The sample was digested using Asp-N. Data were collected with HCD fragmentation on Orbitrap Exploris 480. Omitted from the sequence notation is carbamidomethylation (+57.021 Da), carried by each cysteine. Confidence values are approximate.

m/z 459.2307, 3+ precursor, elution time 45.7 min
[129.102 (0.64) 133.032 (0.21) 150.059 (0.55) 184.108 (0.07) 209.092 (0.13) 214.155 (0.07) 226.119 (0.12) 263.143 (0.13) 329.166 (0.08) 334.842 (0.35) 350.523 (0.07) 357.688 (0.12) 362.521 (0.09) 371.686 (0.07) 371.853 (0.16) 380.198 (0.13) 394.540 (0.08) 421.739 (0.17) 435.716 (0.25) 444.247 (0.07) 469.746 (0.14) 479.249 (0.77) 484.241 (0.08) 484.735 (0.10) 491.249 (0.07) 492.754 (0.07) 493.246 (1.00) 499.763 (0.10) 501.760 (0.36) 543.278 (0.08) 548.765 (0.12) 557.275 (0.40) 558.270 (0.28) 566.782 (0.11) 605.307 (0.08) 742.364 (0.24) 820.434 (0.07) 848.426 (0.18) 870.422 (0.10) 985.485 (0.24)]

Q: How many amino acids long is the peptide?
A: It contains 11 residues.

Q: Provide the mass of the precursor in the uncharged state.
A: The m/z less the proton mass (1.00728), all multiplied by 3, is 1374.670 Da.

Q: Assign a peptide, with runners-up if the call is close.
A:
1. DKADRVYHQLM (confident, 98%)

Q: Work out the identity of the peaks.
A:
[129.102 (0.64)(n/a) 133.032 (0.21)(n/a) 150.059 (0.55)(y1) 184.108 (0.07)(n/a) 209.092 (0.13)(n/a) 214.155 (0.07)(n/a) 226.119 (0.12)(b2-H2O) 263.143 (0.13)(y2) 329.166 (0.08)(n/a) 334.842 (0.35)(n/a) 350.523 (0.07)(n/a) 357.688 (0.12)(n/a) 362.521 (0.09)(n/a) 371.686 (0.07)(n/a) 371.853 (0.16)(n/a) 380.198 (0.13)(n/a) 394.540 (0.08)(n/a) 421.739 (0.17)(n/a) 435.716 (0.25)(n/a) 444.247 (0.07)(n/a) 469.746 (0.14)(n/a) 479.249 (0.77)(n/a) 484.241 (0.08)(b8-H2O 2+) 484.735 (0.10)(b8-NH3 2+) 491.249 (0.07)(n/a) 492.754 (0.07)(n/a) 493.246 (1.00)(b8 2+) 499.763 (0.10)(n/a) 501.760 (0.36)(n/a) 543.278 (0.08)(n/a) 548.765 (0.12)(b9-NH3 2+) 557.275 (0.40)(b9 2+) 558.270 (0.28)(y9-NH3 2+) 566.782 (0.11)(y9 2+) 605.307 (0.08)(b10-NH3 2+) 742.364 (0.24)(n/a) 820.434 (0.07)(a7) 848.426 (0.18)(b7) 870.422 (0.10)(n/a) 985.485 (0.24)(b8)]

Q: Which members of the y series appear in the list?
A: y1, y2 and y9.